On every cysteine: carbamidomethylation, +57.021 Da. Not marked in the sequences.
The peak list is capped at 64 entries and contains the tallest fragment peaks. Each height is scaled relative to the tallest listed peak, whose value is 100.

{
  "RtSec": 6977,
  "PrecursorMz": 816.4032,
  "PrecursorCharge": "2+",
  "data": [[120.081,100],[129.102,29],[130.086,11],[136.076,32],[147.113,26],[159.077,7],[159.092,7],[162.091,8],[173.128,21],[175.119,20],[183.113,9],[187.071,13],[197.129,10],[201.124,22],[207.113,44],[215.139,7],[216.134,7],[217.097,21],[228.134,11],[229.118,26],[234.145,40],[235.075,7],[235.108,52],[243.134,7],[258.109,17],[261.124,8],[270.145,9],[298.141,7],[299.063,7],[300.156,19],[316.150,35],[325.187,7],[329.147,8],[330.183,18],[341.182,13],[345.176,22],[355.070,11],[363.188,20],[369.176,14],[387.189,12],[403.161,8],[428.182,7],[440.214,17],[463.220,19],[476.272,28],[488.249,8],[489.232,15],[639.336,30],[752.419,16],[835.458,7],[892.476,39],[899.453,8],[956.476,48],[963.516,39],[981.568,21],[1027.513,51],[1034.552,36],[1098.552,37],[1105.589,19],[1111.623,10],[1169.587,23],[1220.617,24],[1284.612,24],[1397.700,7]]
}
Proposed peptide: FSLDAAAGM[Oxidation]LYLESK
Match confidence: 0.99
PTMs: oxidation on M9
Chemical formula: C73H114N16O24S
Calculated mass: 1630.7913 Da
Share of listed intensity explained: 84%
Cleavages seen: 13 of 14
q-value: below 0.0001
From protein: Tyrosine-protein kinase Fer (FER, P16591)
Residues: 664-678
Species: Homo sapiens
Observed mass: 1630.792 Da
Matched peaks:
y1 147.113
y2 234.145
y3 363.188
y4 476.272
y5 639.336
y6 752.419
y7 899.453
y8 956.476
y9 1027.513
y10 1098.552
y11 1169.587
y12 1284.612
y13 1397.700
b2 235.108
b4 463.220
y1-H2O 129.102
y1-NH3 130.086
y2-H2O 216.134
y3-H2O 345.176
y7-CH4SO 835.458
y8-CH4SO 892.476
y9-CH4SO 963.516
y10-CH4SO 1034.552
y11-CH4SO 1105.589
y12-CH4SO 1220.617
b2-H2O 217.097
b3-H2O 330.183
a2 207.113
DA-CO internal 159.077
SL-CO internal 173.128
SL-H2O internal 183.113
DA internal 187.071
SL internal 201.124
LE-CO internal 215.139
LD internal 229.118
LE internal 243.134
DAA internal 258.109
M[Oxidation]L internal 261.124
SLD-H2O internal 298.141
LDA internal 300.156
SLD internal 316.150
DAAA internal 329.147
SLDA internal 387.189
imm F 120.081
imm Y 136.076

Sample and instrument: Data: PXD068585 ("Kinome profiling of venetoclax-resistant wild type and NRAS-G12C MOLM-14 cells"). The origin of the sample is Homo sapiens. The study asks how acute myeloid leukemia cells become resistant to venetoclax and gilteritinib, with RAS pathway stimulation as the suspected cause. Kinome profiling by multiplexed kinase inhibitor bead enrichment compared MOLM-14 cells with wild type or G12C-mutant NRAS, either treatment-naive or venetoclax resistant. The sample: strain: MOLM-14; material: cells; genotype: NRAS G12C; extract: multiplexed kinase inhibitor bead enrichment. Enzymatic digestion was performed using trypsin. For these measurements the instrument was Q Exactive HF and fragmentation was done by HCD.